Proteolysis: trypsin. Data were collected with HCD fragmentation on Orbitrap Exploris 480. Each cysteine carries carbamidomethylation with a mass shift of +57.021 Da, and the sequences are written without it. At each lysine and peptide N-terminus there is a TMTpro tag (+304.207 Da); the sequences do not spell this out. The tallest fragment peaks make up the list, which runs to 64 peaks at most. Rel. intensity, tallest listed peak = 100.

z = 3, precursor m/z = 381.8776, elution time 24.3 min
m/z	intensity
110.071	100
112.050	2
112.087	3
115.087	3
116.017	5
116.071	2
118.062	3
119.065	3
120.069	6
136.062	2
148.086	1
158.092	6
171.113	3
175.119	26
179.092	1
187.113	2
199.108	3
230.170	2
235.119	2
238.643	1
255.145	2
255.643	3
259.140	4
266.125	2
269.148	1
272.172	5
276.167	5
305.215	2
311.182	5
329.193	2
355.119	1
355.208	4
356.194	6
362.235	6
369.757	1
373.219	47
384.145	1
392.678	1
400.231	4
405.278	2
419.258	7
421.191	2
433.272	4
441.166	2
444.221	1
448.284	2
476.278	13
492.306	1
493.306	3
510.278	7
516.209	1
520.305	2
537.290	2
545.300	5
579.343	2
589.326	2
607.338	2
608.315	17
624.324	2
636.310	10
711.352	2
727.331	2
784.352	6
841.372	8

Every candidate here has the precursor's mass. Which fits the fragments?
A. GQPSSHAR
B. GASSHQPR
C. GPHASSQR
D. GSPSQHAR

Option B, GASSHQPR. Ion types: b and y; matched: 2 for A, 11 for B, 2 for C and 2 for D.

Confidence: confident
Fragment assignments: y1 175.12, y2 272.17, y3 400.23, y4 537.29, y4 2+ 269.15, y5 624.32, y6 711.35, b1 362.24, b2 433.27, b3 520.31, b4 607.34, y1-NH3 158.09, y2-NH3 255.15, b4-H2O 589.33, a2 405.28, a3 492.31, a4 579.34, internal HQ 266.13, immonium H 110.07, immonium R-NH3 112.09, intact tag 305.22
Apparently also in the isolation window: GGGCHPTR, charge 3, m/z 382.53; its peaks: y2 276.17, y3 373.22, b2 419.26, b3 476.28, y4 510.28, b4 636.31, y6 727.33, y7 784.35